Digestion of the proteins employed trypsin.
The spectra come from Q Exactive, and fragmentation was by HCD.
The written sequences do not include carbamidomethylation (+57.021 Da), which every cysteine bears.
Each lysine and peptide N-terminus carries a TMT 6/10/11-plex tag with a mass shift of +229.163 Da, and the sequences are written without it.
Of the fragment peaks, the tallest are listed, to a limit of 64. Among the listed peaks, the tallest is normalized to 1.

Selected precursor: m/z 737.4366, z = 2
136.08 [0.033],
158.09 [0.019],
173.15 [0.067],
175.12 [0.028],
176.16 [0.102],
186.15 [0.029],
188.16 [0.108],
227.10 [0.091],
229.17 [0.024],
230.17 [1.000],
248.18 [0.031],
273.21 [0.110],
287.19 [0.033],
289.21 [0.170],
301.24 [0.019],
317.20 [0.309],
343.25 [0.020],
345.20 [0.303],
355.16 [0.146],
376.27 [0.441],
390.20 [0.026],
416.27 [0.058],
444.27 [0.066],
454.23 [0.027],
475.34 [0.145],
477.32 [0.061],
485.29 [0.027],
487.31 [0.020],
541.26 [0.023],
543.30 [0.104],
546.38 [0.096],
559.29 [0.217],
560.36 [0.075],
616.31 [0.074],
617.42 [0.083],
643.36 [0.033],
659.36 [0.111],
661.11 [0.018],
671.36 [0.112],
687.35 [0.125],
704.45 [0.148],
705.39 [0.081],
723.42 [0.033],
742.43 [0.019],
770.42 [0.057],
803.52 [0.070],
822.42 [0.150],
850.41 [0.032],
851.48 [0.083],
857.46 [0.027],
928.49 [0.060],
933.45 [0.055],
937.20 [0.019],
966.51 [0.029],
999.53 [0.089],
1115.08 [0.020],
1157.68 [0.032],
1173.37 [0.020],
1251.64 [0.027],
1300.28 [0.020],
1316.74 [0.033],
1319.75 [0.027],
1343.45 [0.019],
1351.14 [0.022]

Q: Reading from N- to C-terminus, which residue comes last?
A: K = lysine.

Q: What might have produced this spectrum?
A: {"SPEQVSAAVK": "secure"}

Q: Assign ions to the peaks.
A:
whole tag: 230.17
y1: 376.27
b1: 317.20
a1: 289.21
y5: 704.45
int PEQ: 355.16
y2: 475.34
b4: 671.36
b3: 543.30
y3: 546.38
b8: 999.53
y4: 617.42
y6: 803.52
b7: 928.49
b5: 770.42
a4: 643.36
y9: 1157.68
b6: 857.46
int PEQV: 454.23
int PEQVS: 541.26
a5: 742.43

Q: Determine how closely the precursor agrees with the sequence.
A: The computed m/z is 737.4375; the error is therefore -1.2 ppm.